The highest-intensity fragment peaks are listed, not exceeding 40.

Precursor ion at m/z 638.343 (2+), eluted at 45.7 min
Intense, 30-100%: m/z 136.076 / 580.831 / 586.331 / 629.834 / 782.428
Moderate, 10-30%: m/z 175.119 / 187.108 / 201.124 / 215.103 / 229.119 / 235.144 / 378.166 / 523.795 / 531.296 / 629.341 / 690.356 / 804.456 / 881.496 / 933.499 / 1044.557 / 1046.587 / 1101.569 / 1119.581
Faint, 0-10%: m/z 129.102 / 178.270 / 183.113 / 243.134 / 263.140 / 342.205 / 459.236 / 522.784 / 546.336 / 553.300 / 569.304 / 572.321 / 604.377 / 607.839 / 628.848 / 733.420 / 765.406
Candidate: DVYVGRPSLNR
Estimated probability: 0.99
Next best: -
PTMs: none
Theoretical neutral mass: 1274.6731 Da
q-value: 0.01
From protein: Beta-1,3-N-acetylglucosaminyltransferase manic fringe (MFNG, O00587)
Species: Homo sapiens
Precursor neutral mass: 1274.671 Da
Residues the ladder does not order: V4-R6, P7-N10
Explained peaks:
- 136.076: immonium Y
- 175.119: y1
- 183.113: internal-SL-H2O
- 187.108: a2
- 201.124: internal-SL
- 215.103: b2
- 235.144: internal-VY-CO
- 263.140: internal-VY
- 378.166: b3
- 522.784: y9-NH3++
- 531.296: y9++
- 569.304: y5-NH3
- 572.321: y10-NH3++
- 580.831: y10++
- 586.331: y5
- 629.341: prec-H2O++
- 629.834: prec-NH3++
- 690.356: b6
- 782.428: y7-NH3
- 881.496: y8-NH3
- 1044.557: y9-NH3
- 1101.569: b10

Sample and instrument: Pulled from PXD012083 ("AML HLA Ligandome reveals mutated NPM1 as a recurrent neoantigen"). Biological source: Homo sapiens. Recorded for this sample: clinical group: acute myeloid leukemia; extract: HLA-bound peptides (immunoprecipitation). The peptides were analyzed without enzymatic digestion. Fragmentation = HCD.